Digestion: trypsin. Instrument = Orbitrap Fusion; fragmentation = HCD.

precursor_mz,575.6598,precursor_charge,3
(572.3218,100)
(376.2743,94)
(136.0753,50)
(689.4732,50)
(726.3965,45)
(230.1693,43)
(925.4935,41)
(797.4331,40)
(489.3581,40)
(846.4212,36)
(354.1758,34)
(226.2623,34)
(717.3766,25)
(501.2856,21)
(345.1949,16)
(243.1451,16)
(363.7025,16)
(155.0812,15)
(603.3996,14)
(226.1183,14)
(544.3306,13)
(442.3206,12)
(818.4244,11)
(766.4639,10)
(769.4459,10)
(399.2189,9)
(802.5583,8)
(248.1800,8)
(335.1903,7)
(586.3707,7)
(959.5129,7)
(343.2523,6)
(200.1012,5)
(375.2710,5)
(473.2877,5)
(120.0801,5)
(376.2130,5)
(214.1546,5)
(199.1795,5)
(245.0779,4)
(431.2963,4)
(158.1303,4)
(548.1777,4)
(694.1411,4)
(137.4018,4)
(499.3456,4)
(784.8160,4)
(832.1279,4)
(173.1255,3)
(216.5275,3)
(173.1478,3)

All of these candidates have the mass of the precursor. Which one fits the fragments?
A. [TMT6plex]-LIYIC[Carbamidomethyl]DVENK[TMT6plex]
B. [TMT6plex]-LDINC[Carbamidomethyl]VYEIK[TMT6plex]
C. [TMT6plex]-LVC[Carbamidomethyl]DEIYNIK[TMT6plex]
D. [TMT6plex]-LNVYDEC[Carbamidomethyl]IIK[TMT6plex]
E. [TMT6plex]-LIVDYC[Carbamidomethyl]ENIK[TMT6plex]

The answer is [TMT6plex]-LVC[Carbamidomethyl]DEIYNIK[TMT6plex], option C.

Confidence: 0.99
Assignments: 136.0753 imm(Y) | 230.1693 tag ion | 343.2523 b1 | 376.2743 y1 | 442.3206 b2 | 489.3581 y2 | 586.3707 y3-NH3 | 603.3996 y3 | 717.3766 b4 | 766.4639 y4 | 818.4244 a5 | 846.4212 b5